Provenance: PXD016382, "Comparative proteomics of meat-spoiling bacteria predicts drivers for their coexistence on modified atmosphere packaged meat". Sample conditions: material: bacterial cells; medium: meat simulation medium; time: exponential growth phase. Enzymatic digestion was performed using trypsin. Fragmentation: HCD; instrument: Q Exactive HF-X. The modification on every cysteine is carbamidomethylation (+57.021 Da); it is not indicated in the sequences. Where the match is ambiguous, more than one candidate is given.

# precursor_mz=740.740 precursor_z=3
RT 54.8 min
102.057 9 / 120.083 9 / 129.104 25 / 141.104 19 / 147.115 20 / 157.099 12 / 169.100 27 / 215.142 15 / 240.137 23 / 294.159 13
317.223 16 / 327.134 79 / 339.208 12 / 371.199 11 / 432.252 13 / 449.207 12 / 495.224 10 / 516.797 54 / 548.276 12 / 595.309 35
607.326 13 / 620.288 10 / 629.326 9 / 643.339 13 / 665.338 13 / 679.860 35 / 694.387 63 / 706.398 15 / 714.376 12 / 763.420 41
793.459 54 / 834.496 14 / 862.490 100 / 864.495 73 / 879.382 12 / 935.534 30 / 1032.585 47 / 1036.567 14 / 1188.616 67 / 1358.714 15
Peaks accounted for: {"147.115": "y1", "317.223": "y3", "432.252": "y4", "694.387": "y6", "793.459": "y7", "864.495": "y8", "935.534": "y9", "1032.585": "y10", "516.797": "y10^2", "1358.714": "y14", "679.860": "y14^2", "157.099": "b2", "371.199": "b4", "706.398": "b7", "763.420": "b8", "862.490": "b9", "1188.616": "b13", "643.339": "b14^2", "714.376": "b16^2", "129.104": "a2", "834.496": "a9", "141.104": "PA-CO internal", "169.100": "PA internal", "240.137": "PAA internal", "294.159": "VHG internal", "327.134": "PGGD internal", "339.208": "PAAV internal", "449.207": "VYDA internal", "495.224": "PGGDPA internal"}
Leading candidate: VGVDVVHGVPGGDPAAVVYDAVK
ID confidence: 0.98
Modifications: none
Calculated monoisotopic mass: 2219.1586 Da
Order not shown by the fragments: V1-G2, V3-D4, V5-H7, P10-D13, V18-Y19, A21-V22